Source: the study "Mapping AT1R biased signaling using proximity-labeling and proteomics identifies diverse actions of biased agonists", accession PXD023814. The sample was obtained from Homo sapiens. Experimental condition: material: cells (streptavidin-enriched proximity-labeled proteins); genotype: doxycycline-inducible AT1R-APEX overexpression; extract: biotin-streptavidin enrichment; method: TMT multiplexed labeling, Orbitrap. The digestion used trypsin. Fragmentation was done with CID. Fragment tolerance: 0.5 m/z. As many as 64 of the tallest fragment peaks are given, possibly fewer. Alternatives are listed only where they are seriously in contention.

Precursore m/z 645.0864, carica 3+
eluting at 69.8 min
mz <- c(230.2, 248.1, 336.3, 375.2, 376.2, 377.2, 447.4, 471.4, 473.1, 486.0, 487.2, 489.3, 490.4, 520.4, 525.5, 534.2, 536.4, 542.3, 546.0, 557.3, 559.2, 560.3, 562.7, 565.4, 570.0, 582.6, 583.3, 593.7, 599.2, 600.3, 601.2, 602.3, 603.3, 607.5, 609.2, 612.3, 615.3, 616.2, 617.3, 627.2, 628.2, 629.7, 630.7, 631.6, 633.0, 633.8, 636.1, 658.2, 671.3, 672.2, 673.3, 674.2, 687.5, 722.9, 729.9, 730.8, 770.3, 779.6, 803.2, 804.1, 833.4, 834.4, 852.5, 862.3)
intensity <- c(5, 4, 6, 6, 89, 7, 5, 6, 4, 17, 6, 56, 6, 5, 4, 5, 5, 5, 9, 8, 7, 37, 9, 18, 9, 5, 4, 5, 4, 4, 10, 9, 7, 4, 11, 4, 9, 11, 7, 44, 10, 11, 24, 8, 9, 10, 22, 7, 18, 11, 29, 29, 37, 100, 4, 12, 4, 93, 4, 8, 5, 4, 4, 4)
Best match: (+229.16)-HLGVILPAVMLALK(+229.16)
Match probability: 0.99
Other contenders: n/a
Mods: a TMT 6/10/11-plex tag on the N-terminus and a TMT 6/10/11-plex tag on K14 | Elemental formula: C86[13C]8H163N19[15N]2O19S | Explained intensity: 54% | Bonds covered: 7 of 13 | Protein: Stalled ribosome sensor GCN1 (GCN1, Q92616) | Protein positions: 2108-2121 | Taxon: Homo sapiens | Precursor neutral mass: 1932.237 Da | Order not shown by the fragments: H1-I5, P7-V9
Peak assignments:
722.9	b12²⁺
779.6	b13²⁺
376.2	y1
489.3	y2
687.5	b11²⁺
560.3	y3
673.3	y4
630.7	b10²⁺
565.4	b9²⁺
377.2	y1 13C
490.4	y2 13C
375.2	b5²⁺
536.4	y8²⁺
542.3	y3-H2O